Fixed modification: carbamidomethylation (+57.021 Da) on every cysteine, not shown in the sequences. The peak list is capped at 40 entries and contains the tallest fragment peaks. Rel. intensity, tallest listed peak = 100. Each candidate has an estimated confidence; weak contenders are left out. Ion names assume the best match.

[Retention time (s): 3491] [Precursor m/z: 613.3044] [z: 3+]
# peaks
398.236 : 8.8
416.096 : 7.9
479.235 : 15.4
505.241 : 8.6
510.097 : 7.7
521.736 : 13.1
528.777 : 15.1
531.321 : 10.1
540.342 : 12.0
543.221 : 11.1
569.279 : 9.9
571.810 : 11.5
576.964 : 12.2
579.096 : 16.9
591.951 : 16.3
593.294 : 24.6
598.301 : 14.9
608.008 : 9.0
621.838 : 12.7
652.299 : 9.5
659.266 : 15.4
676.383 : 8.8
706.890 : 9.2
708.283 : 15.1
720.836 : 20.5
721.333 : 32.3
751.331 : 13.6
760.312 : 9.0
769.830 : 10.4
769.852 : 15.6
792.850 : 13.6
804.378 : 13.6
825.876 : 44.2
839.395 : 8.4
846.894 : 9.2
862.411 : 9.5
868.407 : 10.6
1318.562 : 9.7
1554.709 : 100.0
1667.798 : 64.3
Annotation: y4 (505.241); y5 +F (652.299); y12^2+ (720.836); y13 +N (1554.709); y14 +L (1667.798); b4 (398.236); y14-NH3^2+ (825.876); y12^2+ iso1 (721.333)
ID: GLLNGTIEHHNFGDWK, good
Chemical formula: C83H120N24O24 | Monoisotopic mass: 1836.8907 Da | Error: +0.3 ppm | Share of listed intensity explained: 42% | Backbone bonds with an ion: 5 of 15 | Observed mass: 1836.891 Da

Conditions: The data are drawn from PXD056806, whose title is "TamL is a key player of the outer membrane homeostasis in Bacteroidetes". Taxon: Flavobacterium johnsoniae. For digestion, trypsin was used. Run on timsTOF Pro.